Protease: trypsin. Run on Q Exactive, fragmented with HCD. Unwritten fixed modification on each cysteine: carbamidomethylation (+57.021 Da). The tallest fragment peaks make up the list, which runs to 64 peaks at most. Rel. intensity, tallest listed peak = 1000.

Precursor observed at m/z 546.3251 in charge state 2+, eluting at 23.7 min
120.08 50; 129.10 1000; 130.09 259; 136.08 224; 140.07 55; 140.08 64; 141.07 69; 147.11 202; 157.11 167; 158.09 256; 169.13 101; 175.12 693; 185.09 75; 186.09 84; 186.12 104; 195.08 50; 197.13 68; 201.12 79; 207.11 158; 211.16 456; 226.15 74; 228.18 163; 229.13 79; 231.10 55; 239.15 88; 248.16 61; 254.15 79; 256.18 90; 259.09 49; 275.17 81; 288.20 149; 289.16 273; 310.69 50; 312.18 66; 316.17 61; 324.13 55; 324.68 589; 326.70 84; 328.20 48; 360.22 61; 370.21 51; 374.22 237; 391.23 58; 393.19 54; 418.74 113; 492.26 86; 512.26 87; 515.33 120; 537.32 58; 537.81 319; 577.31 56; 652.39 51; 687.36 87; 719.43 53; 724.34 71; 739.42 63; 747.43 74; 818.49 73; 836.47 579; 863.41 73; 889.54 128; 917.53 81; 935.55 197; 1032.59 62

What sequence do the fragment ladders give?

Precursor m/z 546.3251 at 2+ works out to 1090.636 Da neutral mass.

y series, read from the C-terminus, beginning at water plus a proton (19.018):
y1 175.12: +156.10 = R
y ion 515.33: +340.21 = an unassigned stretch
y ion 652.39: +137.06 = H
y ion 739.42: +87.03 = S
y ion 836.47: +97.05 = P
y ion 935.55: +99.08 = V
Interval from the last y ion to the full peptide (MH+): 156.09 = R

b fragments, read from the N-terminus, starting with one proton (1.007):
b2 256.18: +255.17 = perhaps R + V (order unknown)
b ion 747.43: +491.25 = an unassigned stretch
b ion 917.53: +170.10 = perhaps A + V, or G + L/I (order unknown)
Delta (MH+ - H2O - last b): 156.10 = R

From b 747.43, y 515.33 and the neutral mass: 170.11 = perhaps A + V, or G + L/I (order unknown)

So far the sequence reads RVPSH[gap 170.11][gap 170.10]R, with masses in place of the unread parts.

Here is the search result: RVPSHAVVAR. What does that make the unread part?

170.11: AV, 170.106 by calculation
170.10: VA, 170.106 by calculation
The whole peptide comes to 1090.636 Da, against 1090.636 measured.

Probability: 99%
Fragment ions:
ion	m/z
y1-H2O	157.11
y1-NH3	158.09
int. VP-CO	169.13
y1	175.12
int. PS	185.09
int. VP	197.13
a2	228.18
y2-NH3	229.13
b2-NH3	239.15
b2	256.18
b5++	289.16
b6-NH3++	316.17
b6++	324.68
y6++	326.70
y3-NH3	328.20
y7++	370.21
b7++	374.22
int. PSHA	393.19
y8++	418.74
int. PSHAV	492.26
y5	515.33
p-H2O++	537.32
p-NH3++	537.81
y6	652.39
a7	719.43
y7	739.42
b7	747.43
y8	836.47
a9	889.54
b9	917.53
y9	935.55